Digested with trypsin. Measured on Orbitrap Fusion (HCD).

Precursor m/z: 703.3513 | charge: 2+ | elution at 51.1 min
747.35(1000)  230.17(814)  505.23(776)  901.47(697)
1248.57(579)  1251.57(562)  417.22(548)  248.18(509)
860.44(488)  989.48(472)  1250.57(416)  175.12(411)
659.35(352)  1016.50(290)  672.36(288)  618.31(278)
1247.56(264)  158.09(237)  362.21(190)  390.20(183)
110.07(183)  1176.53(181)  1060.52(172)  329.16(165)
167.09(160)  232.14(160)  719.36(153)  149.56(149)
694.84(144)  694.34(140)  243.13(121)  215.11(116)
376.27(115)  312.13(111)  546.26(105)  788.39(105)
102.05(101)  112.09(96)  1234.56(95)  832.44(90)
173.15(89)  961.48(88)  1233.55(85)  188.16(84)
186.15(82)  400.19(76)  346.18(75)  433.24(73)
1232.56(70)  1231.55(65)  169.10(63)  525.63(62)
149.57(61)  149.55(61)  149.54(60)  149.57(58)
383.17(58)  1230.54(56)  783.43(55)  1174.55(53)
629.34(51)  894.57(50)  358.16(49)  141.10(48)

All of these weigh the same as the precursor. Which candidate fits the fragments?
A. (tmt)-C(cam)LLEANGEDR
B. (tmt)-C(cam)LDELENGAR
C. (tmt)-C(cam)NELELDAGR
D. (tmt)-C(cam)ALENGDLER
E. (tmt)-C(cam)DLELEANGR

E
Matching the b and y ions to the spectrum gives 3 for A, 11 for B, 5 for C, 3 for D and 17 for E.

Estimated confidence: 0.99
Peak assignments: y1 = 175.12, y2 = 232.14, y3 = 346.18, y4 = 417.22, y5 = 546.26, y6 = 659.35, y7 = 788.39, y8 = 901.47, y9 = 1016.50, b1 = 390.20, b2 = 505.23, b3 = 618.31, b4 = 747.35, b5 = 860.44, b6 = 989.48, b7 = 1060.52, b8 = 1174.55, y1-NH3 = 158.09, y2-NH3 = 215.11, y3-NH3 = 329.16, y4-NH3 = 400.19, a1 = 362.21, a4 = 719.36, a5 = 832.44, a6 = 961.48, prec-H2O++ = 694.34, prec-NH3++ = 694.84, int LE = 243.13, int DLE = 358.16, Imm-E = 102.05, Imm-R-NH3 = 112.09, whole tag = 230.17